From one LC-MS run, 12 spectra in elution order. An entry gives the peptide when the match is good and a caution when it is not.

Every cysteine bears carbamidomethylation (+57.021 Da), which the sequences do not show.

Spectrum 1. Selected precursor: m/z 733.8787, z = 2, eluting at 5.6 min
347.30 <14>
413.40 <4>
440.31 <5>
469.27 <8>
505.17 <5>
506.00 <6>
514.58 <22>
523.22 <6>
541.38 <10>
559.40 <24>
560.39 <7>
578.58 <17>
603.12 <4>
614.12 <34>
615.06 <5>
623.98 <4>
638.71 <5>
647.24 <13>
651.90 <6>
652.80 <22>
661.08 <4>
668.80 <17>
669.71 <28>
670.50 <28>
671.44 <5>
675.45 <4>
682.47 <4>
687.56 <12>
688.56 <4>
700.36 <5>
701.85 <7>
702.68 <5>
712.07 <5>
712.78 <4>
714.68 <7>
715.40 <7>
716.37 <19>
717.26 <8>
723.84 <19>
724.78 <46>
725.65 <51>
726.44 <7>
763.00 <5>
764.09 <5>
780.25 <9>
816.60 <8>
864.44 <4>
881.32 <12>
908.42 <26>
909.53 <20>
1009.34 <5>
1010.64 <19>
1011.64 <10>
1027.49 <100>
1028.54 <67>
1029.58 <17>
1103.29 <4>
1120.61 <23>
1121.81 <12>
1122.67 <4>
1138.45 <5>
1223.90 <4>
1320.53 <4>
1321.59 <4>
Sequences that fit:
1) [Gln->pyro-Glu]-QEAKPNEKPDTVK	very likely, 95%
Calculated mass: 1465.7413 Da
Assignments: 347.30 [y3+] | 440.31 [b4+] | 514.58 [y9++] | 541.38 [y5-H2O+] | 559.40 [y5+] | 560.39 [y5+ isotope] | 578.58 [y10++] | 614.12 [y11++] | 687.56 [y6+] | 688.56 [y6+ isotope] | 724.78 [precursor-H2O++] | 780.25 [b7+] | 816.60 [y7+] | 908.42 [b8+] | 1010.64 [y9-NH3+] | 1011.64 [y9-NH3+ isotope] | 1027.49 [y9+] | 1028.54 [y9+ isotope] | 1120.61 [b10+] | 1320.53 [b12+] | 1321.59 [b12+ isotope]

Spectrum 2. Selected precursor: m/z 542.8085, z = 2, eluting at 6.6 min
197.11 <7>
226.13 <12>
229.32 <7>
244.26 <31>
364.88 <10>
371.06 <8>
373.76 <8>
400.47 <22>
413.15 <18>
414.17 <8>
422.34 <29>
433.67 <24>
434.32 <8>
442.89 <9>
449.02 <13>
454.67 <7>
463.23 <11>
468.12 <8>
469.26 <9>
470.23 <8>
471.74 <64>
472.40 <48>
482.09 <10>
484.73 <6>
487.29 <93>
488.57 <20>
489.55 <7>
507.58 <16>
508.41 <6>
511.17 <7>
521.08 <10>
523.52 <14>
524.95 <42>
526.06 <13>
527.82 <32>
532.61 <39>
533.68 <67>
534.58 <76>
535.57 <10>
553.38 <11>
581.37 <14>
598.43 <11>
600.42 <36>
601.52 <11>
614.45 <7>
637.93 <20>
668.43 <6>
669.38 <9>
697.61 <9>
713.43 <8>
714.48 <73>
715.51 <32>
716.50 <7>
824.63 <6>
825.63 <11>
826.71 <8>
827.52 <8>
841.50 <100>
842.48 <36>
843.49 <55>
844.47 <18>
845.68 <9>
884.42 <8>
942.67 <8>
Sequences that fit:
1) AAVENISRPK	near certain, 99%
Calculated mass: 1083.6037 Da
Assignments: 226.13 [y2-H2O+] | 244.26 [y2+] | 422.34 [y7++] | 471.74 [y8++] | 487.29 [y4+] | 507.58 [y9++] | 533.68 [precursor-H2O++] | 581.37 [b6-NH3+] | 598.43 [b6+] | 600.42 [y5+] | 601.52 [y5+ isotope] | 668.43 [b7-NH3+] | 714.48 [y6+] | 715.51 [y6+ isotope] | 841.50 [b8+] | 842.48 [b8+ isotope] | 843.49 [y7+] | 844.47 [y7+ isotope] | 942.67 [y8+]

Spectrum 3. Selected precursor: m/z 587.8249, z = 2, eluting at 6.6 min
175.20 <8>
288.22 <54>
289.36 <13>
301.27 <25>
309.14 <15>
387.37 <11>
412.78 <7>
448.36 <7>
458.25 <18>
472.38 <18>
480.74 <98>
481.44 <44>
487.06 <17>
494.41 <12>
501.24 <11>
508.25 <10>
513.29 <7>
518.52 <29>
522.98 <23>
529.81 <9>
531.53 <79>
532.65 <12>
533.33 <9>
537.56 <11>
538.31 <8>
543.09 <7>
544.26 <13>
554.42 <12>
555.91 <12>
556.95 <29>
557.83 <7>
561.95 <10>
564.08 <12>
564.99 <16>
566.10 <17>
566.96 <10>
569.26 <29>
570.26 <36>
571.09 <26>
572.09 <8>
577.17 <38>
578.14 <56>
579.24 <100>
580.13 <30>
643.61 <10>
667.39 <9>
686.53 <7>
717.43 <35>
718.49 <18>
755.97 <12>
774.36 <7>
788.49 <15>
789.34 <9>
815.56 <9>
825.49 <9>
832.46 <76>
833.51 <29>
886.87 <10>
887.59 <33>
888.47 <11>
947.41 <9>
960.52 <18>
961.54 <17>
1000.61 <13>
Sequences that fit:
1) ITKDQATEIR	very likely, 95%
Calculated mass: 1173.6354 Da
Assignments: 175.20 [y1+] | 288.22 [y2+] | 458.25 [b4+] | 480.74 [y8++] | 531.53 [y9++] | 569.26 [b5-NH3+] | 579.24 [precursor-H2O++] | 717.43 [y6+] | 718.49 [y6+ isotope] | 832.46 [y7+] | 833.51 [y7+ isotope] | 887.59 [b8+] | 888.47 [b8+ isotope] | 960.52 [y8+] | 1000.61 [b9+]

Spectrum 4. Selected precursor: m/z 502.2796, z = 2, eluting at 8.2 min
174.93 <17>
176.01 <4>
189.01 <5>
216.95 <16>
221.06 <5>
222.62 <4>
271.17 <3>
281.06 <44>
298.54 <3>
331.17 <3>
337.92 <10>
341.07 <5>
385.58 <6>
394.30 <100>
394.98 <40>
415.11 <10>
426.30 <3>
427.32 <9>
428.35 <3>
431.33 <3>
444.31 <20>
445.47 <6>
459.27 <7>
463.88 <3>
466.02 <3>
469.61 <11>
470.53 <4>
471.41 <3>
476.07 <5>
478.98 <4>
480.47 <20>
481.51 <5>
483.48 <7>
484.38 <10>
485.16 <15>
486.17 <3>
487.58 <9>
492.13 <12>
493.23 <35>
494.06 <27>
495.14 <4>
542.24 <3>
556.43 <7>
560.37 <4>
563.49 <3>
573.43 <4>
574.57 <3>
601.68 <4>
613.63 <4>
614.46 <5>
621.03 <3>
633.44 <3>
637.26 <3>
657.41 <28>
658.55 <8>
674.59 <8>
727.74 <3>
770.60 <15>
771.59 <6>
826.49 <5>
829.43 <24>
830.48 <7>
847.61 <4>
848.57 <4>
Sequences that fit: no confident match

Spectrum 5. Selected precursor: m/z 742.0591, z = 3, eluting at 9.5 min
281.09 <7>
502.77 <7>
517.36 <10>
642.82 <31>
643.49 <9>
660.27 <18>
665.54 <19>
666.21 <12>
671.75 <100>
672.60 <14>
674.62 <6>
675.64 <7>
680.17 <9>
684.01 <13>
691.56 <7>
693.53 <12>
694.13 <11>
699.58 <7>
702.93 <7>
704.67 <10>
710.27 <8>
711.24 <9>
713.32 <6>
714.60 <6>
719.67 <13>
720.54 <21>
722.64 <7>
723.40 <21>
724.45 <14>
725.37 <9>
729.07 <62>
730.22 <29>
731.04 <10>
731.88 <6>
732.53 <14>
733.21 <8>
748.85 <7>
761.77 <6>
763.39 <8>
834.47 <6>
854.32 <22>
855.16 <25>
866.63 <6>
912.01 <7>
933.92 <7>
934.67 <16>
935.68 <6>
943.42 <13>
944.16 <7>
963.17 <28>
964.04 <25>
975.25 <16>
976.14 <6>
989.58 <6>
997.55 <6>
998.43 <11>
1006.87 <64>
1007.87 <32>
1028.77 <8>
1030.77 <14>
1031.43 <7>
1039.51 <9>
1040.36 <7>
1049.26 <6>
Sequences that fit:
1) LVSPSKEHLETHYADLKEK	toss-up, 55%
Assignments: 517.36 [y4+] | 642.82 [y16+++] | 671.75 [y17+++] | 680.17 [b12++] | 693.53 [b18+++] | 704.67 [y18+++] | 723.40 [b7-H2O+] | 854.32 [b15++] | 866.63 [y7+] | 963.17 [y16++] | 975.25 [b17++] | 1006.87 [y17++] | 1030.77 [b18-H2O++] | 1039.51 [b18++]

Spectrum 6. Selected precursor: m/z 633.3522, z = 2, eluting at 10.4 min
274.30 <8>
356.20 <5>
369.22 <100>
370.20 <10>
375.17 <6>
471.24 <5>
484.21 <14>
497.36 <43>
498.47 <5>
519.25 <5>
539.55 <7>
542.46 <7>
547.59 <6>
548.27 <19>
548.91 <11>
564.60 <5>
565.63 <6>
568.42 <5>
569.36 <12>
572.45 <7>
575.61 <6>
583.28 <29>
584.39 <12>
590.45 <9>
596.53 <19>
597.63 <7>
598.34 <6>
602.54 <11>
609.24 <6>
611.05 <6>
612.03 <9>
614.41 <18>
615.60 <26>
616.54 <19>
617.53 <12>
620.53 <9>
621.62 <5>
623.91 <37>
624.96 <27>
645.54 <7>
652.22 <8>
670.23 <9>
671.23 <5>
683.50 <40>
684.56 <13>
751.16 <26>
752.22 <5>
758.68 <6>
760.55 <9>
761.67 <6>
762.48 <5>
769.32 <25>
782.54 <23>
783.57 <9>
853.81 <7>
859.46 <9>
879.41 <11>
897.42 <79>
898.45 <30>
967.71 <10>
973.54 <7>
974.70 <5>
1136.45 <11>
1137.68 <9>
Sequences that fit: unidentified

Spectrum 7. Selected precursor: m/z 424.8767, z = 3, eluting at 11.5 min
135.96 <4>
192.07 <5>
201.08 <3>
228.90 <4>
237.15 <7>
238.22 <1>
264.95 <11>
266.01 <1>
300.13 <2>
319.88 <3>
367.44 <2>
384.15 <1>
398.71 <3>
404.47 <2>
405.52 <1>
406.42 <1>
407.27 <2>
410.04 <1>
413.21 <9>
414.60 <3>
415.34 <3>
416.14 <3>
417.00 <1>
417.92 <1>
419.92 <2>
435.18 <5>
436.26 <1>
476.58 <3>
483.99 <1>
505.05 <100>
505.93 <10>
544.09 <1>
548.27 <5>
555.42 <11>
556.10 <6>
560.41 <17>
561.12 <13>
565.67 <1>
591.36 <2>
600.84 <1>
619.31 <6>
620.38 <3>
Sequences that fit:
1) YTGIAECFRR	very likely, 95%
Calculated mass: 1271.6081 Da
Assignments: 264.95 [b2+] | 435.18 [b4+] | 436.26 [b4+ isotope] | 505.05 [y8++] | 555.42 [y9++]

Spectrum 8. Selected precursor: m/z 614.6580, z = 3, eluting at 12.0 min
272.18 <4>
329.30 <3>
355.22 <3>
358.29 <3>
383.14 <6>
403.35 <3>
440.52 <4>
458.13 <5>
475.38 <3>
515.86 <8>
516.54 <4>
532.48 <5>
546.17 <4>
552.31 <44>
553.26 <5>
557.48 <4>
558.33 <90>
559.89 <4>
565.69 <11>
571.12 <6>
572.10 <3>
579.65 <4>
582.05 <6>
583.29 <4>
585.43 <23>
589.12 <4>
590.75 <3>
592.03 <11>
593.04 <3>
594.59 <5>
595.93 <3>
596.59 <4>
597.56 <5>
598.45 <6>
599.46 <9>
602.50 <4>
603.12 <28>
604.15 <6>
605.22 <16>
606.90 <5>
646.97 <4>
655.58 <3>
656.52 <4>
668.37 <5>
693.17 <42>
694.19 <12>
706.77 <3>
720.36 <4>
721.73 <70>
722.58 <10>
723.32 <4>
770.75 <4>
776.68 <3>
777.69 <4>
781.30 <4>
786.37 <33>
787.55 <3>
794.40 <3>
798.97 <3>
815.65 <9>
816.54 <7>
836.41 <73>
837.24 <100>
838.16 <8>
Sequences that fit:
1) AVTEGPASVKEQLEANAK	very likely, 95%
Calculated mass: 1840.9531 Da
Assignments: 272.18 [b3+] | 403.35 [y4+] | 458.13 [b5+] | 558.33 [y16+++] | 565.69 [y10++] | 599.46 [b12++] | 693.17 [y13++] | 721.73 [y14++] | 786.37 [y15++] | 836.41 [y16++]

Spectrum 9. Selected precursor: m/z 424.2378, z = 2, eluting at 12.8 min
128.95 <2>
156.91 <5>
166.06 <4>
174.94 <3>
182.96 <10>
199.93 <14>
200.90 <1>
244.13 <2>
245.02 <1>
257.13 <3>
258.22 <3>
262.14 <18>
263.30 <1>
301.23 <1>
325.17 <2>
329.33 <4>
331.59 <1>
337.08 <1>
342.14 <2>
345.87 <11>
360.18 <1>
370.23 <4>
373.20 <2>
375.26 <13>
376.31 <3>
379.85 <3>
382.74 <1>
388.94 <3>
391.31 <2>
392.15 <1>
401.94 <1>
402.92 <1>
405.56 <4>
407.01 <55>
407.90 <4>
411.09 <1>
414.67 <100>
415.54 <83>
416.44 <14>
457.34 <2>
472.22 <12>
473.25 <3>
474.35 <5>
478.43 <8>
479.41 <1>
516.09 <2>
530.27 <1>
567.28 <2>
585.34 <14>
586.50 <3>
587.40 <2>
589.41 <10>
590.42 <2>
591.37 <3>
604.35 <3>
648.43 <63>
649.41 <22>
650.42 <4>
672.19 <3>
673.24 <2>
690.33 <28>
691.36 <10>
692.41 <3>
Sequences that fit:
1) AQGLSFPK	very likely, 85%
Calculated mass: 846.4600 Da
Assignments: 182.96 [b2-NH3+] | 199.93 [b2+] | 244.13 [y2+] | 257.13 [b3+] | 370.23 [b4+] | 373.20 [y3-H2O+] | 388.94 [y7++] | 391.31 [y3+] | 478.43 [y4+] | 479.41 [y4+ isotope] | 591.37 [y5+] | 604.35 [b6+] | 648.43 [y6+] | 649.41 [y6+ isotope]

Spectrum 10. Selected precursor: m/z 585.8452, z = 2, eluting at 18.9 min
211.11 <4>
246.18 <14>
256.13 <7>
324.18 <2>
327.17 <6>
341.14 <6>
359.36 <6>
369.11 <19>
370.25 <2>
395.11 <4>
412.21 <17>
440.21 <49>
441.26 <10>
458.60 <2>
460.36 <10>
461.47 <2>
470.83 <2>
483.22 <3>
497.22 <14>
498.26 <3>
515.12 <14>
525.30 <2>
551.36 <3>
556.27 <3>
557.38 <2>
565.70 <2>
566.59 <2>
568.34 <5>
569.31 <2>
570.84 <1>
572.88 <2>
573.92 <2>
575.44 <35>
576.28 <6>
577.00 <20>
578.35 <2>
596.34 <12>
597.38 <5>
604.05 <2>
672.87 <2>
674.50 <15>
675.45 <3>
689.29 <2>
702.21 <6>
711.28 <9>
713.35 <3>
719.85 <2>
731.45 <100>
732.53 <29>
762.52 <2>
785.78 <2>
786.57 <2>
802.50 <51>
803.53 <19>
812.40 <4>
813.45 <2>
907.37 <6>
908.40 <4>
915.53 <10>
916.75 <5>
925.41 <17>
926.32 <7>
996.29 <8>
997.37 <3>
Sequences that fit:
1) AALISEQVLAR	long shot, 35%
2) AALSIEQVLAR	long shot, 25%
The peaks leave doubt about the order of one residue pair.
Assignments (top candidate): 246.18 [y2+] | 256.13 [b3+] | 359.36 [y3+] | 369.11 [b4+] | 370.25 [b4+ isotope] | 440.21 [y4-H2O+] | 515.12 [y9++] | 577.00 [precursor-H2O++] | 713.35 [b7+] | 802.50 [y7+] | 803.53 [y7+ isotope] | 812.40 [b8+] | 813.45 [b8+ isotope] | 907.37 [b9-H2O+] | 915.53 [y8+] | 925.41 [b9+] | 926.32 [b9+ isotope]

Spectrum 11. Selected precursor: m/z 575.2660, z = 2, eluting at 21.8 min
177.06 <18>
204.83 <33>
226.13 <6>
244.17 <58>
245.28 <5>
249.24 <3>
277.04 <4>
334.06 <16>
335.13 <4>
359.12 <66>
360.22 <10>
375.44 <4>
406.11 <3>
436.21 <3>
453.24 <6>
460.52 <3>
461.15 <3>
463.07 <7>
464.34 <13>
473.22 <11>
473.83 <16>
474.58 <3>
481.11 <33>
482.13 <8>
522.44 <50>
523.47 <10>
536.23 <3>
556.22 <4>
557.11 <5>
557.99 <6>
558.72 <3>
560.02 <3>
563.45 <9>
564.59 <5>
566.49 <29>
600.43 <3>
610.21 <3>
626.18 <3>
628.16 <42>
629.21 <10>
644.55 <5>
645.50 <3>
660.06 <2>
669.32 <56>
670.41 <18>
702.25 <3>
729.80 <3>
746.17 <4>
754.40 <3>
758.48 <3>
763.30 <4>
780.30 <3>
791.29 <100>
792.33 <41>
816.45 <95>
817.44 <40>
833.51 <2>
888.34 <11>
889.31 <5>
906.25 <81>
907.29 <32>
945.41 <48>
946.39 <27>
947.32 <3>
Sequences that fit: not identified

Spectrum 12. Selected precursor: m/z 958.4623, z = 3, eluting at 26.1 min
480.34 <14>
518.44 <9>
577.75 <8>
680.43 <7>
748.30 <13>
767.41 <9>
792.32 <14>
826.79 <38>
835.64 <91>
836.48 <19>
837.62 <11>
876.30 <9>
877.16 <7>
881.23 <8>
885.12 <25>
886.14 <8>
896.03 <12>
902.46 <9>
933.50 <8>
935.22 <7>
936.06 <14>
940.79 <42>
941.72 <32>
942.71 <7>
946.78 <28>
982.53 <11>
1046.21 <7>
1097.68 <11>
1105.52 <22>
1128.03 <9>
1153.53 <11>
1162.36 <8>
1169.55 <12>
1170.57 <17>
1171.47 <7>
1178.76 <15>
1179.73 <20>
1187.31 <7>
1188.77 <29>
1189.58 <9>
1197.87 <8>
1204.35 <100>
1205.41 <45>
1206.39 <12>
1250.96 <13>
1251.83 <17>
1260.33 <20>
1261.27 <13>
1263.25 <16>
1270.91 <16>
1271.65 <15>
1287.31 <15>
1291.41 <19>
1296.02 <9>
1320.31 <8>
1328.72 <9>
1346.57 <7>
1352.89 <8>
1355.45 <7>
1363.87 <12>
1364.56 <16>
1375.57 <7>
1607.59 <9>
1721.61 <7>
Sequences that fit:
1) GILGYTEDEIVSTDLNGNTNSSIFDAK	very likely, 90%
Calculated mass: 2872.3614 Da
Assignments: 480.34 [y4+] | 577.75 [y11++] | 680.43 [y6+] | 748.30 [y14++] | 767.41 [y7+] | 946.78 [b18++] | 982.53 [y9+] | 1097.68 [b21++] | 1153.53 [y11+] | 1188.77 [b23-H2O++] | 1197.87 [b23++] | 1270.91 [b24++] | 1296.02 [y24++] | 1328.72 [b25++] | 1364.56 [b26++]

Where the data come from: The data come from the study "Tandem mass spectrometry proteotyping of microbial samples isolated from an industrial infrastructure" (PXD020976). Cleaved with trypsin. Acquisition instrument: LTQ Orbitrap. Low-resolution MS/MS; allow 0.5 m/z on fragment masses.